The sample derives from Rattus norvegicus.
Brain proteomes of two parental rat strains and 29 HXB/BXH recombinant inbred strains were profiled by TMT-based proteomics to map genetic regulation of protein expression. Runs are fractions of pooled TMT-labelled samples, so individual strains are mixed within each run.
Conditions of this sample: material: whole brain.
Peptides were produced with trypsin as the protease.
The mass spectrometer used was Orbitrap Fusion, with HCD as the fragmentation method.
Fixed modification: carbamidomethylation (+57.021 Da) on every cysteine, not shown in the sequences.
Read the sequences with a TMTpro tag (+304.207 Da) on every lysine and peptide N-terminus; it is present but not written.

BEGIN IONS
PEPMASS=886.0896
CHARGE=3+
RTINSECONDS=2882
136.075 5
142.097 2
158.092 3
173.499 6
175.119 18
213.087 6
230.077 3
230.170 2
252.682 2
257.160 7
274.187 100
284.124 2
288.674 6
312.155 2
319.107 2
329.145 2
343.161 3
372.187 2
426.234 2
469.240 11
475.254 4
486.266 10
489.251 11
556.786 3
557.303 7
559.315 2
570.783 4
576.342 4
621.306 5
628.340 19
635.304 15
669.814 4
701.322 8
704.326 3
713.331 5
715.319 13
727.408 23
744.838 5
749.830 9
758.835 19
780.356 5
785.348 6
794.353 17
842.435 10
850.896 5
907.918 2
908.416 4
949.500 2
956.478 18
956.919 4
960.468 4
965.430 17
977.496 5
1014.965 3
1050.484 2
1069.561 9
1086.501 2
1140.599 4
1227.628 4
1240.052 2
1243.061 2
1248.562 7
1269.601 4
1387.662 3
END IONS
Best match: RDQSGEYECSALNDVAAPDVR [very strong, 99%]
Elemental formula: C103[13C]7H175N31[15N]2O41S; Monoisotopic mass: 2655.2519 Da; Bond coverage: 15 of 20; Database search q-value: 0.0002; Organism: Rattus norvegicus
Explained peaks: imm. Y (136.08), y1-NH3 (158.09), y1 (175.12), int. PD (213.09), int. ND (230.08), y2-NH3 (257.16), y2 (274.19), int. APD (284.12), b2 2+ (288.67), int. PDV (312.16), int. CSA (319.11), int. NDV (329.15), int. LND (343.16), y3-NH3 (372.19), y4-NH3 (469.24), y4 (486.27), b6 2+ (489.25), y5 (557.30), b2-NH3 (559.32), b7 2+ (570.78), b2 (576.34), y6 (628.34), b8 2+ (635.30), b9 2+ (715.32), y7 (727.41), b10-H2O 2+ (749.83), b10 2+ (758.84), b11-H2O 2+ (785.35), b11 2+ (794.35), y8 (842.44), b12 2+ (850.90), b13 2+ (907.92), b13 2+ iso1 (908.42), a6 (949.50), y9 (956.48), b14-NH3 2+ (956.92), b6-NH3 (960.47), b14 2+ (965.43), b6 (977.50), b15 2+ (1014.97), b16 2+ (1050.48), y10 (1069.56), y11 (1140.60), y12 (1227.63), b8 (1269.60), y13 (1387.66)